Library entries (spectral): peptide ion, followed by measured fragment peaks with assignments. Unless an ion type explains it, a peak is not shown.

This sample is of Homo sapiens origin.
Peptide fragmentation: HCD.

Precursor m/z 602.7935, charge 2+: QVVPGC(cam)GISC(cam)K
977.4508[0.18] "y9"|878.3832[1.00] "y8"|860.3727[0.06] "y8-H2O"|781.3286[0.23] "y7"|724.3071[0.09] "y6"|594.2893[0.08] "precursor-H2O(2+) isotope"
593.7861[0.06] "precursor-H2O(2+)"|564.2825[0.14] "y5"|507.2590[0.04] "y4"|485.2172[0.13] "internal PGC(cam)GI"|439.6955[0.45] "y8(2+)"|394.1739[0.24] "y3"
372.1314[0.09] "internal PGC(cam)G"|327.2014[0.17] "b3"|315.1113[0.08] "internal PGC(cam)"|309.1904[0.24] "b3-H2O"|307.1425[0.09] "y2"|228.1335[0.66] "b2"
211.1068[0.10] "b2-NH3"|210.1230[0.44] "b2-H2O"|201.1227[0.11] "internal IS"|200.1388[0.69] "a2"|197.1279[0.04] "internal VP"|183.1123[0.28] "internal IS-H2O"
173.1282[0.05] "internal IS-CO"|155.0809[0.07] "internal PG"|147.1124[0.17] "y1"|133.0430[0.05] "Imm-C(cam)"|130.0862[0.09] "y1-NH3"|129.1019[0.21] "y1-H2O"
101.0709[0.09] "a1"
ID confidence: very strong, 99%